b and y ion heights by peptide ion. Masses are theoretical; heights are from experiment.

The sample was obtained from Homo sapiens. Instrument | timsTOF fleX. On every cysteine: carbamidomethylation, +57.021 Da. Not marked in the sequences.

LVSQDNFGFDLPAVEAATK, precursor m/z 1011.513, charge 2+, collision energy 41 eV
BEGIN PEAKS
804.389:0.78 [b7+]
861.410:0.71 [b8+]
899.520:0.85 [y9+]
1008.479:0.73 [b9+]
1014.547:0.59 [y10+]
1218.636:1.00 [y12+]
END PEAKS

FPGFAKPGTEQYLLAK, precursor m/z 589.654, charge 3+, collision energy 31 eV
BEGIN PEAKS
580.790:0.18 [b11++]
733.406:0.18 [y13++]
745.403:0.15 [b7+]
810.925:1.00 [b15++]
1022.552:0.32 [y9+]
1032.515:0.44 [b10+]
1119.604:0.78 [y10+]
END PEAKS

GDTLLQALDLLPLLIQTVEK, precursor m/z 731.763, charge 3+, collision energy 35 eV
BEGIN PEAKS
628.330:0.71 [b6+]
699.367:0.33 [b7+]
927.478:0.50 [b9+]
943.582:0.44 [y8+]
1040.562:0.44 [b10+]
1040.635:1.00 [y9+]
1153.646:0.09 [b11+]
END PEAKS

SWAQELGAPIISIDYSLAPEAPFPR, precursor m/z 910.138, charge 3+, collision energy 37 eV
BEGIN PEAKS
715.341:0.02 [b6+]
738.380:0.03 [y13++]
781.896:0.02 [y14++]
884.462:1.00 [y8+]
940.452:0.07 [b9+]
943.507:0.01 [y17++]
979.025:0.13 [y18++]
997.547:0.28 [y9+]
1007.536:0.06 [y19++]
1053.536:0.13 [b10+]
1064.078:0.01 [y20++]
1084.579:0.29 [y10+]
1128.599:0.04 [y21++]
1166.620:0.06 [b11+]
1192.628:0.03 [y22++]
1366.737:0.01 [b13+]
END PEAKS

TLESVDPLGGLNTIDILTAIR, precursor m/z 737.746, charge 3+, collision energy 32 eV
BEGIN PEAKS
801.483:0.50 [y7+]
855.446:0.14 [b8+]
914.567:0.73 [y8+]
934.528:0.91 [y18++]
969.489:0.34 [b10+]
999.049:1.00 [y19++]
1015.615:0.96 [y9+]
1082.573:0.14 [b11+]
1129.658:0.28 [y10+]
1299.763:0.14 [y12+]
END PEAKS

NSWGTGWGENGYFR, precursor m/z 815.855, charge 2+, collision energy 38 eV
BEGIN PEAKS
388.162:1.00 [b3+]
785.358:0.32 [y6+]
789.331:0.43 [b7+]
842.379:0.18 [y7+]
975.396:0.63 [b9+]
1028.458:0.59 [y8+]
1085.480:0.66 [y9+]
1089.438:0.51 [b10+]
1146.460:0.16 [b11+]
1186.528:0.35 [y10+]
1243.549:0.43 [y11+]
END PEAKS

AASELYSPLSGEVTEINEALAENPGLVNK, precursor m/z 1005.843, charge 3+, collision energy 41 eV
BEGIN PEAKS
741.402:1.00 [y14++]
870.468:0.45 [y8+]
932.472:0.63 [b9+]
941.505:0.84 [y9+]
1019.504:0.98 [b10+]
1054.589:0.90 [y10+]
1125.626:0.22 [y11+]
END PEAKS

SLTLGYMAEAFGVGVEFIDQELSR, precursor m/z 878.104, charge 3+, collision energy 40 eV
BEGIN PEAKS
635.340:1.00 [b6+]
860.447:0.73 [y7+]
966.460:0.85 [b9+]
1007.516:0.62 [y8+]
1037.497:0.65 [b10+]
END PEAKS